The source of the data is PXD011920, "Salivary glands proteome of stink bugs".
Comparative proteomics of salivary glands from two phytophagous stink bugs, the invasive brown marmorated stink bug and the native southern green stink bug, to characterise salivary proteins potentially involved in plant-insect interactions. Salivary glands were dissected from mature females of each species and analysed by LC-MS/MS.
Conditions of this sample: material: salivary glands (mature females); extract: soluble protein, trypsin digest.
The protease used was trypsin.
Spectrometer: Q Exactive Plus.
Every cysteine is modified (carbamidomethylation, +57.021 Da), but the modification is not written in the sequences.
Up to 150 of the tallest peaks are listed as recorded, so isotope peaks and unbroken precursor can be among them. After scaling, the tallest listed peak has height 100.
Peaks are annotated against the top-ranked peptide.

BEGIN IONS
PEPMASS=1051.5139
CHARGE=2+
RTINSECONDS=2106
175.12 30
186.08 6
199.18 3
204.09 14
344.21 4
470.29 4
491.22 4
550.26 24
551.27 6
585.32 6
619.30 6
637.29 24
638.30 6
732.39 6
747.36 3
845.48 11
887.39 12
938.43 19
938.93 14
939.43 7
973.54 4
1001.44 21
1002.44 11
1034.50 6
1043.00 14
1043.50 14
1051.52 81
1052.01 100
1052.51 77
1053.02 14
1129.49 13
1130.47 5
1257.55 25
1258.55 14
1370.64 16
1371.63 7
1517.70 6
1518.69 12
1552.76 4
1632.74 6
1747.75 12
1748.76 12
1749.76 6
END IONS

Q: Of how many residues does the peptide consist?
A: 17 amino acid residues.

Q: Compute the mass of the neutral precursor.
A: In daltons, 2101.013, from (m/z − 1.00728) × 2.

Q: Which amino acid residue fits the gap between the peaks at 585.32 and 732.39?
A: Between the peaks lies a gap of 147.07, matching phenylalanine (F), for which the residue mass is 147.07.

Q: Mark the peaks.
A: 175.12 y1 | 199.18 a2 | 470.29 b4 | 550.26 y4 | 551.27 y4 isotope | 585.32 b5 | 637.29 y5 | 638.30 y5 isotope | 732.39 b6 | 845.48 b7 | 887.39 y7 | 938.43 y15(2+) | 938.93 y15(2+) isotope | 939.43 y15(2+) 2nd isotope | 973.54 b8 | 1001.44 y8 | 1002.44 y8 isotope | 1043.00 parent-NH3(2+) | 1043.50 parent-NH3(2+) isotope | 1051.52 parent(2+) | 1129.49 y9 | 1257.55 y10 | 1258.55 y10 isotope | 1370.64 y11 | 1517.70 y12 | 1552.76 b13 | 1632.74 y13 | 1747.75 y14 | 1748.76 y14 isotope | 1749.76 y14 2nd isotope

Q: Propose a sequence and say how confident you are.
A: LLKDDFLQQNSYSPYDR (high)

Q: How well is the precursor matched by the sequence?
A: The computed m/z is 1051.5131; the error is therefore +0.8 ppm.

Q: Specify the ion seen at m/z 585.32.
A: That's b5 at m/z 585.32, in other words the first 5 residues (LLKDD), charge 1+.